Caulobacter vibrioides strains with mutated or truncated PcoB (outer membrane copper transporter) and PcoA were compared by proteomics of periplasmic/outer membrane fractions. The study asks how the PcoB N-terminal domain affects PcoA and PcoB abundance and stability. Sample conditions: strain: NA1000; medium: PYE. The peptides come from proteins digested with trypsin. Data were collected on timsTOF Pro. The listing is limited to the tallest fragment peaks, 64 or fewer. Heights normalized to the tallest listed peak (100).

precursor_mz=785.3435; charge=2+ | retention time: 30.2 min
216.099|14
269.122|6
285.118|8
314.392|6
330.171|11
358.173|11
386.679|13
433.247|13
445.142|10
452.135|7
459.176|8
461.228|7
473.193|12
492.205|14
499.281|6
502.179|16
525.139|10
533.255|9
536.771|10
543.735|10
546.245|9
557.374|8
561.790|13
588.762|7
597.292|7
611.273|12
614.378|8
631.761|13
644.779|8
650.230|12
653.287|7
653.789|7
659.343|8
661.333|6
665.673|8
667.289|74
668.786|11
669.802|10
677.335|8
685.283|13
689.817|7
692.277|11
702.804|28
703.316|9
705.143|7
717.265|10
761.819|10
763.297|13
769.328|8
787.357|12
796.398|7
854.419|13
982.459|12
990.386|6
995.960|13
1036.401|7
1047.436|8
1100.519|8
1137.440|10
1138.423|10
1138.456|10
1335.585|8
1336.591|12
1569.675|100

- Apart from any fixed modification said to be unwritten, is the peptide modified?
  No, there is none to report.

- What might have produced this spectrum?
  TGGAADDEGHPEPVAF
Certainty: confident, 99%

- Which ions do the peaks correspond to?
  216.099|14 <b3>
269.122|6 <b4-H2O>
285.118|8 <?>
314.392|6 <?>
330.171|11 <?>
358.173|11 <b5>
386.679|13 <?>
433.247|13 <y4>
445.142|10 <?>
452.135|7 <?>
459.176|8 <?>
461.228|7 <?>
473.193|12 <b6>
492.205|14 <?>
499.281|6 <?>
502.179|16 <?>
525.139|10 <?>
533.255|9 <?>
536.771|10 <?>
543.735|10 <?>
546.245|9 <?>
557.374|8 <?>
561.790|13 <?>
588.762|7 <?>
597.292|7 <?>
611.273|12 <?>
614.378|8 <?>
631.761|13 <?>
644.779|8 <?>
650.230|12 <?>
653.287|7 <?>
653.789|7 <?>
659.343|8 <y6>
661.333|6 <?>
665.673|8 <?>
667.289|74 <b14^2+>
668.786|11 <y13-H2O^2+>
669.802|10 <?>
677.335|8 <?>
685.283|13 <?>
689.817|7 <?>
692.277|11 <?>
702.804|28 <b15^2+>
703.316|9 <?>
705.143|7 <?>
717.265|10 <b8>
761.819|10 <?>
763.297|13 <?>
769.328|8 <?>
787.357|12 <?>
796.398|7 <y7>
854.419|13 <?>
982.459|12 <y9>
990.386|6 <b11-H2O>
995.960|13 <?>
1036.401|7 <?>
1047.436|8 <?>
1100.519|8 <?>
1137.440|10 <b12>
1138.423|10 <?>
1138.456|10 <?>
1335.585|8 <?>
1336.591|12 <y13-H2O>
1569.675|100 <precursor>

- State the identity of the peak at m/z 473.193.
  The annotation at m/z 473.193 is b6, which stands for the first 6 residues (TGGAAD), charge 1+.